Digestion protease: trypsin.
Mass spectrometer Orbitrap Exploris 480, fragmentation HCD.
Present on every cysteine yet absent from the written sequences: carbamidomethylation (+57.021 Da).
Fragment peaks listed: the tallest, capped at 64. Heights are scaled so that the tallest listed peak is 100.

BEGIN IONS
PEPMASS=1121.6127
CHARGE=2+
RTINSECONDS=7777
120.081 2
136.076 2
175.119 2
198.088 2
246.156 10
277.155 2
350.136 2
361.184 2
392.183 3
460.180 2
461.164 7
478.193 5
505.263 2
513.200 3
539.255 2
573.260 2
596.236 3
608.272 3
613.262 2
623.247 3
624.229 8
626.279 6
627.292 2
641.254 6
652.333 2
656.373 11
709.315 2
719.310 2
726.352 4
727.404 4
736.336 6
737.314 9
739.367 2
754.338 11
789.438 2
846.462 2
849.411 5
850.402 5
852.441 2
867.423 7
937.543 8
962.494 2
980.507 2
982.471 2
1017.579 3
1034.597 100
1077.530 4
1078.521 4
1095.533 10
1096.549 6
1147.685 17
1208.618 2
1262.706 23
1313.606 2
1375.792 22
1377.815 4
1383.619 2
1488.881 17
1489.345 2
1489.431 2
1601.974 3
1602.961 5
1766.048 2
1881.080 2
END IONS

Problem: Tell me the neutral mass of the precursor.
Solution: The neutral mass is 2241.211 Da, from (m/z − 1.00728) × 2.

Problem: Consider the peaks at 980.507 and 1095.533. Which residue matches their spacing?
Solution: The distance between the peaks is 115.026, which fits the residue mass of aspartate (D), 115.027.

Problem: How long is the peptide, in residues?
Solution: It has 20 residues.

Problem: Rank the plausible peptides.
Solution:
1. QSFDYIIIDLPPLAPVVDAR	near certain, 99%

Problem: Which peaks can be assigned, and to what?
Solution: 1034.60 = y10, 1262.71 = y12, 1375.79 = y13, 1488.88 = y14, 1147.69 = y11, 656.37 = y6, 754.34 = b6, 246.16 = y2, 1095.53 = b9, 737.31 = b6-NH3, 937.54 = y9, 624.23 = b5-NH3, 867.42 = b7, 461.16 = b4-NH3, 641.25 = b5, 736.34 = b6-H2O, 478.19 = b4, 850.40 = b7-NH3, 849.41 = b7-H2O, 727.40 = y7, 1077.53 = b9-H2O, 1601.97 = y15, 623.25 = b5-H2O, 392.18 = internal DYI, 513.20 = internal SFDY, 1017.58 = y10-NH3, 613.26 = a5, 460.18 = b4-H2O, 120.08 = imm. F, 198.09 = b2-H2O, 962.49 = b8-H2O, 505.26 = internal DYII, 175.12 = y1, 277.16 = internal YI, 1208.62 = b10, 361.18 = y3, 136.08 = imm. Y, 350.14 = internal SFD, 980.51 = b8

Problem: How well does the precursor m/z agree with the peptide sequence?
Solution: Calculated m/z: 1121.6095; error: +2.8 ppm.

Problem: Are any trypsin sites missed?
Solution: Zero.